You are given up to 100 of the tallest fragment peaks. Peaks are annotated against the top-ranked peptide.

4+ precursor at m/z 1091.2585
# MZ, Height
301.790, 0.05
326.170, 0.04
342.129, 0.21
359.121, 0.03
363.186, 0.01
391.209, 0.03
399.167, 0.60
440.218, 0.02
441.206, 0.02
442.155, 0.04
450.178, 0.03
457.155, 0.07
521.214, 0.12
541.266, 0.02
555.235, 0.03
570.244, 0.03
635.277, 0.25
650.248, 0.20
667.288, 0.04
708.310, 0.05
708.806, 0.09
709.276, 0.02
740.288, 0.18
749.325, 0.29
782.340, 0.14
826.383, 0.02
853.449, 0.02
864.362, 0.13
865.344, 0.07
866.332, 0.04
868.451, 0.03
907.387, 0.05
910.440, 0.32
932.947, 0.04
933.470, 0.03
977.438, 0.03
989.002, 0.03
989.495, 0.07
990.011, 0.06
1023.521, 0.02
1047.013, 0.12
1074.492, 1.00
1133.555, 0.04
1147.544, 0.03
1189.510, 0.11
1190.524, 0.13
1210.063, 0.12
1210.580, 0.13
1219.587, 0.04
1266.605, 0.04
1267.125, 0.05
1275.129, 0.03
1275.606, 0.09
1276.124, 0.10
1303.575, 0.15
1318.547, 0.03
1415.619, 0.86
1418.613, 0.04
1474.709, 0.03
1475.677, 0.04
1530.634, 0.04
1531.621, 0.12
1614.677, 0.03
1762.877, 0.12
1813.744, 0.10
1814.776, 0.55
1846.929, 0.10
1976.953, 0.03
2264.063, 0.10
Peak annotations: 450.178 y3, 521.214 y4, 650.248 y5, 749.325 y6, 864.362 y7, 977.438 y8, 1074.492 y9, 1189.510 y10, 1318.547 y11, 1415.619 y12, 708.310 y12++, 1530.634 y13, 1813.744 y15, 907.387 y15++, 391.209 b3, 635.277 b5, 782.340 b6, 910.440 b7, 1762.877 b16, 989.002 b18++, 2264.063 b21, 1275.129 b24++, 989.495 b8-H2O, 1219.587 b10-NH3, 1275.606 b11-H2O, 1846.929 b17-NH3, 1210.063 b23-NH3++, 1266.605 b24-NH3++, 326.170 DPL internal, 342.129 DPE internal, 359.121 N(deam)GDA internal, 399.167 PWD internal, 441.206 PTQGG internal, 457.155 DPED internal, 667.288 PEDPLD internal, 740.288 PWDPED internal
Putative peptide: AYREDFKPTQGGEIGITLN(deam)GDATLPWDPEDPLDVEAC(cam)DR
How sure: 0.35

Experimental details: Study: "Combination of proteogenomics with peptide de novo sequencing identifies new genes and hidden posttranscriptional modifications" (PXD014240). The biological material was derived from Sordaria macrospora. Conditions of this sample: strain: R19027 (wild type); genotype: wild type; genome: PRJNA391581; material: mycelium; time: 7 days; medium: BMM liquid medium; method: trypsin digestion, pH 8. Proteins were subjected to digestion with trypsin.